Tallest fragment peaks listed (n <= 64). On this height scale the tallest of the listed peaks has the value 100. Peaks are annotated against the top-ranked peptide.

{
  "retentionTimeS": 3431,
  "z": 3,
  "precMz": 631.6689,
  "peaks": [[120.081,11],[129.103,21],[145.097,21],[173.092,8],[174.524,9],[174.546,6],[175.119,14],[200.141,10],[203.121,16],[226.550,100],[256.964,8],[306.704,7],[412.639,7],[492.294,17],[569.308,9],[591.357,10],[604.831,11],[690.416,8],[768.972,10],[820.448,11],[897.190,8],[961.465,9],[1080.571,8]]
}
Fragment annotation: 175.119 y1, 492.294 y4, 591.357 y5, 1080.571 y10, 604.831 y11++, 173.092 b2, 145.097 a2, 120.081 imm. F
Putative peptide: TAQGVLDKGM(ox)ADVVFIGR
Est. probability: 0.90
Also possible: none found
Modified residues: oxidation on M10
Calculated mass: 1891.9826 Da
Share of listed intensity explained: 29%
Backbone bonds with an ion: 6 of 17
Protein: NADH:flavin oxidoreductase/NADH oxidase N-terminal domain-containing protein (FOMPIDRAFT_43421, S8EJL0)
Location: 348-365
Measured neutral mass: 1891.985 Da
Order taken from the database: T1-A2, Q3-D7, G9-V13, F15-G17

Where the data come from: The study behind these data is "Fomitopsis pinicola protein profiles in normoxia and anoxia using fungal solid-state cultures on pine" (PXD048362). The origin of the sample is Fomitopsis pinicola. Digestion: trypsin. Which instrument? Orbitrap Exploris 480.